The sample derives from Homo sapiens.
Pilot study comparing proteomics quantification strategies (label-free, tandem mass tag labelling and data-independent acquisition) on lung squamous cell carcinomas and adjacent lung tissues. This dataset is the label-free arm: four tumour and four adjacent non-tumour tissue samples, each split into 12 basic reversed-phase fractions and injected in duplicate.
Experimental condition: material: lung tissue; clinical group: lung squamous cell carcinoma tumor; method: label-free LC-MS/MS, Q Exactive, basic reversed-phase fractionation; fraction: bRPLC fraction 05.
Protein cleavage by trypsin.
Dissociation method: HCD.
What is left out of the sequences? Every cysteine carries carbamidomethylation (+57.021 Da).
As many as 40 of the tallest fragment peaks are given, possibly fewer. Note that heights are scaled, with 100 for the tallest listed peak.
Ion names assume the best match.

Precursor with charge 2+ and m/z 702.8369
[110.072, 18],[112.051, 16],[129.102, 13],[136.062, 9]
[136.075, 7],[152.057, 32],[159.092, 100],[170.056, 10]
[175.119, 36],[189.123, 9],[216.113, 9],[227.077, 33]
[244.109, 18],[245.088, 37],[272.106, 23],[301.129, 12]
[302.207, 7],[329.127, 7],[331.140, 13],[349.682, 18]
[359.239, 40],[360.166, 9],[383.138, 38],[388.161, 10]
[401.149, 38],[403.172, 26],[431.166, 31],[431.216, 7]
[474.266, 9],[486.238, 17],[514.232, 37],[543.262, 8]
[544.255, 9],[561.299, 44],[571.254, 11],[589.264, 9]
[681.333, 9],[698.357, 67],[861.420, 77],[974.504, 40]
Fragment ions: 175.119 y1 | 359.239 y3 | 474.266 y4 | 561.299 y5 | 698.357 y6 | 349.682 y6 2+ | 861.420 y7 | 431.216 y7 2+ | 974.504 y8 | 245.088 b3 | 431.166 b4 | 544.255 b5 | 681.333 y6-NH3 | 170.056 b2-H2O | 227.077 b3-H2O | 403.172 a4 | 216.113 internal-GW-CO | 244.109 internal-GW | 301.129 internal-YH | 331.140 internal-SGW | 388.161 internal-YHS | 110.072 imm(H) | 136.075 imm(Y) | 159.092 imm(W)
Sequence: (carb)-GSGWLYHSDAIR
Match confidence: confident
PTMs: carbamylation on the N-terminus
Precursor error: +0.7 ppm
Backbone bonds with an ion: 8 of 11
From protein: Plakophilin-1 (PKP1, Q13835)
Residues: 539-550
Residues the ladder does not order: G1-G3, A10-I11